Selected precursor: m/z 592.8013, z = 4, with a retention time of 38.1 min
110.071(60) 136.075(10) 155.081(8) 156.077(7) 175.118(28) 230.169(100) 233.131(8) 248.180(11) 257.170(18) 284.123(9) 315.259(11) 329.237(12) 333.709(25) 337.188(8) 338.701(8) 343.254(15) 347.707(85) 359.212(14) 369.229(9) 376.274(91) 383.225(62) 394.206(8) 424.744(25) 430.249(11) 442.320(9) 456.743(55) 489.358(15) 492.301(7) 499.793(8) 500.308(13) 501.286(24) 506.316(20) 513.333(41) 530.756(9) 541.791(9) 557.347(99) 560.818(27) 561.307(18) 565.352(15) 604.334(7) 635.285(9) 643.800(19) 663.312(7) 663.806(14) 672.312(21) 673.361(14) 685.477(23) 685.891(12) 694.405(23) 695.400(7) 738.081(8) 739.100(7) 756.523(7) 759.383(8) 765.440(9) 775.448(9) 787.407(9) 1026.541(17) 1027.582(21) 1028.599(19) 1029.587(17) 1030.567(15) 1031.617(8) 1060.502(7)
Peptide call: (+229.16)-VLDHAM(+15.99)IGPEGTDNC(+57.02)HK(+229.16), probability 99%
Mods: a TMT 6/10/11-plex tag on the N-terminus, oxidation on M6, carbamidomethylation on C15 and a TMT 6/10/11-plex tag on K17
Precursor mass error: +1.9 ppm
Bond coverage: 13 of 16
Annotated peaks:
ion	m/z
immonium H	110.071
int GP	155.081
cleaved tag	230.169
y2(2+)	257.170
int GPE	284.123
b1	329.237
y3(2+)	337.188
b4-H2O(2+)	338.701
b4(2+)	347.707
y1	376.274
b5(2+)	383.225
y4(2+)	394.206
b2	442.320
b6(2+)	456.743
y2	513.333
y7(2+)	530.756
b8(2+)	541.791
b3	557.347
y9-NH3(2+)	635.285
y9(2+)	643.800
y10-H2O(2+)	663.312
y10(2+)	672.312
y3	673.361
b4	694.405
b5	765.440
y4	787.407
y7	1060.502

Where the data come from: Organisms in this study: Homo sapiens and Mus musculus. The digest was prepared with trypsin. Ion dissociation was performed by HCD.